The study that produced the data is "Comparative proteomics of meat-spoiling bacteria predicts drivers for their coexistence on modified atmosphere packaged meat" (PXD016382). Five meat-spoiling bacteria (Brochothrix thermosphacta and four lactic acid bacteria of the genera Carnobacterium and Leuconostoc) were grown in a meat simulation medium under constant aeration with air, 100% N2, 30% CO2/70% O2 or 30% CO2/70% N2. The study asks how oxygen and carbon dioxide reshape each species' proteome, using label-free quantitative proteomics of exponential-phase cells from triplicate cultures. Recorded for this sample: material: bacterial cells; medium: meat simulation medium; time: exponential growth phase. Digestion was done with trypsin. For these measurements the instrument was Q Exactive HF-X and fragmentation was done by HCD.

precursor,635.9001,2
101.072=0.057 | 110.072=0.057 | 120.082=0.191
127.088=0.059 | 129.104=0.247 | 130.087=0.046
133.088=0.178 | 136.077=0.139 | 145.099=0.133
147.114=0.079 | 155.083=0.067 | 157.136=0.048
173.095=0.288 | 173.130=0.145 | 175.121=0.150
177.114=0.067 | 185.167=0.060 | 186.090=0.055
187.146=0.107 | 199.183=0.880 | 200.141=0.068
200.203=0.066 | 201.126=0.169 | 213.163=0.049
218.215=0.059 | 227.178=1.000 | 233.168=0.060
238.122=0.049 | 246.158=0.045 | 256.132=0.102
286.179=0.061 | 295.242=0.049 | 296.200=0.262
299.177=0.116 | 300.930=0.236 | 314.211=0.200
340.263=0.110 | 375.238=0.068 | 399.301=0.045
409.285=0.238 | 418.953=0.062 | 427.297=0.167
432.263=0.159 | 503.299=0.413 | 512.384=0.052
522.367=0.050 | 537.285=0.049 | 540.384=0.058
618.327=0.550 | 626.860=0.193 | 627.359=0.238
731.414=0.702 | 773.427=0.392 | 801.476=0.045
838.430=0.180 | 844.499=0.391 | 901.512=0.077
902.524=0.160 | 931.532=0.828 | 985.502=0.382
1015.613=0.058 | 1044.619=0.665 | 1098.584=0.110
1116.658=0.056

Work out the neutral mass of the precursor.
1269.786 Da = 2 × (m/z − 1.00728).

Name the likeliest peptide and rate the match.
- LLLSLIDAGLSR 99%

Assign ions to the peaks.
internal-LS-CO: 173.130
y1: 175.121
a2: 199.183
internal-LS: 201.126
b2: 227.178
internal-LLS-H2O: 296.200
internal-LLS: 314.211
b3: 340.263
y3: 375.238
a4: 399.301
b4-H2O: 409.285
b4: 427.297
y4: 432.263
y5: 503.299
a5: 512.384
b5-H2O: 522.367
b5: 540.384
y6: 618.327
y7: 731.414
y8: 844.499
y9: 931.532
y10: 1044.619

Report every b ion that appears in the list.
b2, b3, b4 and b5.

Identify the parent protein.
Adenylosuccinate lyase (purB, A0AB35FYQ4, Leuconostoc gelidum), residues 357 to 368; the same sequence is also encoded elsewhere (other genes: 1).

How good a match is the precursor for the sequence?
A theoretical m/z of 635.8901 puts the error at +15.7 ppm.

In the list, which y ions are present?
y1, y3, y4, y5, y6, y7, y8, y9 and y10.